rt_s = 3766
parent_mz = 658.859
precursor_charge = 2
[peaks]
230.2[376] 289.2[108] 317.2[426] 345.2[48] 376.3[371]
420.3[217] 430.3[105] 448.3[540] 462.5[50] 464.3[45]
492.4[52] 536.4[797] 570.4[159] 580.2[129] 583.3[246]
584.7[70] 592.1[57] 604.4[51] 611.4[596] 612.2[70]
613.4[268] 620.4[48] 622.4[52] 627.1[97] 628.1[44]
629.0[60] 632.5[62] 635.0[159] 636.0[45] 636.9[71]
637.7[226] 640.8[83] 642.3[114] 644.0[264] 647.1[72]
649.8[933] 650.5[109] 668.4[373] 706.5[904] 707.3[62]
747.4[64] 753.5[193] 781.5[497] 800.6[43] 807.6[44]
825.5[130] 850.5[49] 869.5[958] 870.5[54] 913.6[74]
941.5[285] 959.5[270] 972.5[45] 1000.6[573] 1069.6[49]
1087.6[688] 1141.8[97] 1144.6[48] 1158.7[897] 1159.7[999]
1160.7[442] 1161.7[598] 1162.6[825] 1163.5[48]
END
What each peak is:
289.2  a(1)
317.2  b(1)
376.3  y(1)
420.3  a(2)
430.3  b(2)-H2O
448.3  b(2)
536.4  y(2)
583.3  a(3)
611.4  b(3)
612.2  b(3) iso1
632.5  y(3)-NH3
649.8  p-H2O(2+)
668.4  b(4)
706.5  y(4)
707.3  y(4) iso1
781.5  b(5)
869.5  y(5)
870.5  y(5) iso1
913.6  a(6)
941.5  b(6)
1000.6  y(6)
Top candidate: [TMT6plex]-SMYGIC[Carbamidomethyl]K[TMT6plex]
Match probability: 99%
Modifications: a TMT 6/10/11-plex tag on the N-terminus, carbamidomethylation on C6 and a TMT 6/10/11-plex tag on K7 | Formula: C52[13C]8H99N11[15N]2O15S2 | Theoretical neutral mass: 1315.7034 Da | Matched intensity: 50% | Bonds covered: 6 of 6 | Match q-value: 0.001 | From protein: Retinoblastoma-associated protein (RB1, P06400) | Species: Homo sapiens | Measured neutral mass: 1315.703 Da

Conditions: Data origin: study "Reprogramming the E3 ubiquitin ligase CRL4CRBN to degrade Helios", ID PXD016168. The material is from Homo sapiens. Recorded for this sample: run type: fraction series; strain: Jurkat; material: cells; health: T-cell acute lymphoblastic leukemia cell line; time: 4 hours; tmt channels: vehicle (DMSO) x3, ALV1 1 µM, ALV2 1 µM; fraction: 22. Enzymatic digestion was performed using trypsin. The instrument in this experiment was Orbitrap Fusion Lumos; ions were fragmented by CID. Low-resolution MS/MS; allow 0.5 m/z on fragment masses.